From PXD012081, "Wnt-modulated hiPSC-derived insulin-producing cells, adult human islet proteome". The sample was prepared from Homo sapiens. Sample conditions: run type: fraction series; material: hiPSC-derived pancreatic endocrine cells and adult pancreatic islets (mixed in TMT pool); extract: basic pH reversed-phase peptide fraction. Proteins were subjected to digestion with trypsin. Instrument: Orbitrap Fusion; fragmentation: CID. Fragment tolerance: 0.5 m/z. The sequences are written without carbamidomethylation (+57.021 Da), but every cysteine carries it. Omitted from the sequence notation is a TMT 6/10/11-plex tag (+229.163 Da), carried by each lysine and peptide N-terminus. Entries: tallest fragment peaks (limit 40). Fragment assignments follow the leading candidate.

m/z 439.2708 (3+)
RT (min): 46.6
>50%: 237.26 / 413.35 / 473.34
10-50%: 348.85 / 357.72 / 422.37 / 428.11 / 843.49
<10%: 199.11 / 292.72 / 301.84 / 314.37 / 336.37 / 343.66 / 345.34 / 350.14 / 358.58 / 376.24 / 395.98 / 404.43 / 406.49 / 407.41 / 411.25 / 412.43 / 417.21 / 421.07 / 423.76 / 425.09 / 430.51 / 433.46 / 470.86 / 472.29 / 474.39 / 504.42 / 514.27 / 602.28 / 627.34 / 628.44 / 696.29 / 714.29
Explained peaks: {"376.24": "y1 +K", "473.34": "y2 +P", "237.26": "y2(2+)", "602.28": "y3 +E", "301.84": "y3(2+)", "345.34": "y4(2+) +S", "627.34": "b4", "314.37": "b4(2+)", "714.29": "b5 +S", "357.72": "b5(2+)", "843.49": "b6 +E", "422.37": "b6(2+)", "696.29": "b5-18", "348.85": "b5-18(2+)", "413.35": "b6-18(2+)", "433.46": "prec-18(3+)", "474.39": "y2 iso1", "628.44": "b4 iso1"}
Sequence: GINLSEPK 99%
Modifications: only the fixed ones | Formula: C53[13C]8H104N12[15N]2O17 | Calculated monoisotopic mass: 1314.7913 Da | Mass error: -0.6 ppm | Backbone bonds with an ion: 4 of 7 | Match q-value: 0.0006 | Species: Homo sapiens | Precursor neutral mass: 1314.791 Da